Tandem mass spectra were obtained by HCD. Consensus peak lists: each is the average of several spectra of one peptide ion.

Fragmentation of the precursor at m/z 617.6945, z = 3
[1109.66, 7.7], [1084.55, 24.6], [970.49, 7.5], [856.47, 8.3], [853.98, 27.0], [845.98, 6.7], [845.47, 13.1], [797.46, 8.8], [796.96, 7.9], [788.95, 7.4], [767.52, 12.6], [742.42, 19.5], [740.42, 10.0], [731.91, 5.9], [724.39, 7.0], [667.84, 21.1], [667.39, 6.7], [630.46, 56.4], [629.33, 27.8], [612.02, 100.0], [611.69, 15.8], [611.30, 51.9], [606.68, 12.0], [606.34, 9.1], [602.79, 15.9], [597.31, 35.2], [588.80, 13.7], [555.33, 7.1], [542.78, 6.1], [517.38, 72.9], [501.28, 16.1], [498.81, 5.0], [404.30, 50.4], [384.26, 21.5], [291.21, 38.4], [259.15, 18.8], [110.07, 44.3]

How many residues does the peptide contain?
Residues: 13.

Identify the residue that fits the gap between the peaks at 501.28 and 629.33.
For a gap of 128.05, the match is glutamine (Q), with residue mass 128.06.

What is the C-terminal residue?
It is lysine (K).

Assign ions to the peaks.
{"291.21": "y1 +K[iTRAQ4plex]", "404.30": "y2 +I", "517.38": "y3 +I", "630.46": "y4 +L", "767.52": "y5 +H", "384.26": "y5(2+)", "1109.66": "y8 +NNN", "555.33": "y8(2+)", "740.42": "y11(2+) +EQI", "796.96": "y12(2+) +I", "259.15": "b1 +[iTRAQ4plex]-N", "501.28": "b3 +IE", "629.33": "b4 +Q", "742.42": "b5 +I", "856.47": "b6 +N", "970.49": "b7 +N", "1084.55": "b8 +N", "611.30": "b9(2+) +H", "667.84": "b10(2+) +L", "724.39": "b11(2+) +I", "667.39": "y10-NH3(2+)", "731.91": "y11-NH3(2+)", "602.79": "b9-NH3(2+)", "611.69": "precursor-H2O(3+)", "612.02": "precursor-NH3(3+)", "110.07": "imm(H)", "797.46": "y12(2+) 13C"}

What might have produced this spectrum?
[iTRAQ4plex]-NIEQINNNHLIIK[iTRAQ4plex]
Conf.: secure, 99%